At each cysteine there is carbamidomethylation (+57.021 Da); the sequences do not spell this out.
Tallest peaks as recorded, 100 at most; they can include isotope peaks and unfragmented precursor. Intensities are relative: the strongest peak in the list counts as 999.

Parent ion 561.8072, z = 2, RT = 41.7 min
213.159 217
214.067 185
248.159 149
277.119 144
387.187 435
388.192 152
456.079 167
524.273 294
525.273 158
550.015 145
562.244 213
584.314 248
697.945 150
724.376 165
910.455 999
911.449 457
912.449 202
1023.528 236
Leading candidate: VIDAK(+72.02)FETK (75%)
Annotated peaks: 910.455 y7; 387.187 int. DAK(+72.02); 524.273 y4; 1023.528 y8; 213.159 b2; 724.376 y5; 525.273 y4 isotope; 388.192 int. DAK(+72.02) isotope; 248.159 y2; 277.119 int. FE

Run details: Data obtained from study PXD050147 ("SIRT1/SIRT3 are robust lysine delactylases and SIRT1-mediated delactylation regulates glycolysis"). The sample is from Homo sapiens. Recorded for this sample: strain: HepG2; material: cells; health: hepatoblastoma; genotype: SIRT1 knockout; extract: lysine lactylation peptide enrichment (pan anti-Kla). Proteolysis: trypsin. The spectra come from Q Exactive HF, and fragmentation was by HCD.